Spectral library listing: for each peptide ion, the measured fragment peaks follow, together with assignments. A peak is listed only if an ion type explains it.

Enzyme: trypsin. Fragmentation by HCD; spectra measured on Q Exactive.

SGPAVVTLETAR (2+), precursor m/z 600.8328
(84.05 53) E-H2O immonium;(86.10 257) L/I immonium;(102.06 31) E immonium;(141.10 74) internal-PA-CO;(169.10 185) internal-PA;(173.09 33) internal-TA;(175.12 130) y1;(201.12 52) internal-VT;(215.14 31) internal-TL;(224.10 36) b3-H2O
(226.12 66) internal-GPA;(242.11 231) b3;(268.17 138) internal-PAV;(285.16 205) a4;(295.14 128) b4-H2O;(313.15 398) b4;(325.19 31) internal-GPAV;(347.20 61) y3;(384.23 177) a5;(394.21 114) b5-H2O
(412.22 213) b5;(476.25 81) y4;(511.29 37) b6;(528.81 142) y10(2+);(589.33 133) y5;(591.83 45) precursor-H2O(2+);(592.32 38) precursor-NH3(2+);(690.38 552) y6;(789.45 1000) y7;(888.51 369) y8
(959.56 121) y9
Probability correct: 99%

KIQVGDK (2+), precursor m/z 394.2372
(72.08 140) V immonium;(84.05 67) Q-NH3 immonium;(84.08 1000) K-NH3 immonium;(86.10 403) L/I immonium;(88.04 24) D immonium;(101.07 86) Q immonium;(101.11 73) a1;(129.10 893) y1-H2O;(130.09 229) y1-NH3;(147.11 394) y1
(225.16 38) b2-NH3;(242.19 23) b2;(319.16 87) y3;(370.24 25) b3;(385.73 223) precursor-NH3(2+);(418.23 90) y4;(528.28 36) y5-H2O;(529.26 101) y5-NH3;(546.29 105) y5;(659.37 136) y6
Probability correct: 99%

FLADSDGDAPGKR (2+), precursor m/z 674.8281
(120.08 432) F immonium;(175.12 202) y1;(185.13 53) internal-LA;(187.07 45) internal-AD;(233.16 1000) a2;(261.16 655) b2;(300.15 128) internal-LAD;(332.20 123) b3;(447.22 115) b4;(451.72 127) y9(2+)
(509.23 98) y10(2+);(528.33 333) y5;(535.75 59) y11-H2O(2+);(544.75 341) y11(2+);(601.29 179) y12(2+);(643.35 41) y6;(649.29 43) b6;(665.82 126) precursor-H2O(2+);(700.37 289) y7;(815.40 161) y8
(902.43 285) y9;(1017.46 339) y10;(1088.49 721) y11
Probability correct: 99%